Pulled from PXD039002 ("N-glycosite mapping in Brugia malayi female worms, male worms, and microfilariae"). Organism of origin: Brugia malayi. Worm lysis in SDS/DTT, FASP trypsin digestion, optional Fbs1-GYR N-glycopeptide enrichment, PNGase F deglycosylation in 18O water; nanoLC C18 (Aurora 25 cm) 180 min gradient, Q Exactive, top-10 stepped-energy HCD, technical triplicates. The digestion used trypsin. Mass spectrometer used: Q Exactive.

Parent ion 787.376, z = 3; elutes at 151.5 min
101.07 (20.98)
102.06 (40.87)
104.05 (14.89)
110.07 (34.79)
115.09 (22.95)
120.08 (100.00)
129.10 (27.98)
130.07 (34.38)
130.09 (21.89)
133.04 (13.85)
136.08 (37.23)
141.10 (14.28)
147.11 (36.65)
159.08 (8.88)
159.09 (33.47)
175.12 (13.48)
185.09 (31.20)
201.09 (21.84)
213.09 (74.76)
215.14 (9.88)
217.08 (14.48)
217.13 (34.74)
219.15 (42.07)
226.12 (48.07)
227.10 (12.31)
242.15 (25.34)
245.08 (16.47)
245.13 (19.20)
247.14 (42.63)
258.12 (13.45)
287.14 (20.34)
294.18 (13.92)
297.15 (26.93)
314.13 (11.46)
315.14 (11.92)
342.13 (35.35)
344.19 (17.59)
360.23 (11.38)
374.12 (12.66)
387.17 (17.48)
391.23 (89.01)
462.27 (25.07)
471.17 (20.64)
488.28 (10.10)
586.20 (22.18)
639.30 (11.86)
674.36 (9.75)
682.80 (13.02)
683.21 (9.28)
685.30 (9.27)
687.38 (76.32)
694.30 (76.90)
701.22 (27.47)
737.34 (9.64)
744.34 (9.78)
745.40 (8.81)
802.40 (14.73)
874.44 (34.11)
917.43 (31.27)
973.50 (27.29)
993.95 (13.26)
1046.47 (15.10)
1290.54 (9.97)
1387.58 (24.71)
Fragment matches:
mz,ion
101.07,Q immonium
102.06,E immonium
120.08,F immonium
129.10,y1-18
130.09,y1-17
147.11,y1
159.09,W immonium
185.09,internal-PD-28
201.09,internal-AE
213.09,internal-PD
217.08,internal-DE-28
217.13,internal-PF-28
219.15,a2
226.12,internal-PQ
242.15,internal-IQ
245.08,internal-DE
245.13,internal-PF
247.14,b2
258.12,internal-WA
294.18,y2
297.15,internal-PQA
315.14,internal-QW
342.13,internal-PDE
344.19,y6^2
360.23,b3
374.12,internal-DEE
387.17,internal-WAE
391.23,y3
462.27,y4
471.17,internal-PDEE
488.28,b4
586.20,internal-PDEED
674.36,b5
685.30,y12-18^2
687.38,y6
694.30,y12^2
701.22,internal-PDEEDD
745.40,b6
802.40,y7
874.44,b7
917.43,y8
973.50,b8
1046.47,y9
1290.54,y11
Putative peptide: FVIQWAEVPDEEDDPQAPFK (secure)
Modified residues: none
Formula: C109H154N24O35
Monoisotopic mass: 2359.1008 Da
Bond coverage: 16 of 19
Protein: Bm4411 (Bm4411, A0A0K0JEJ8)
Protein positions: 74-93
Observed mass: 2359.106 Da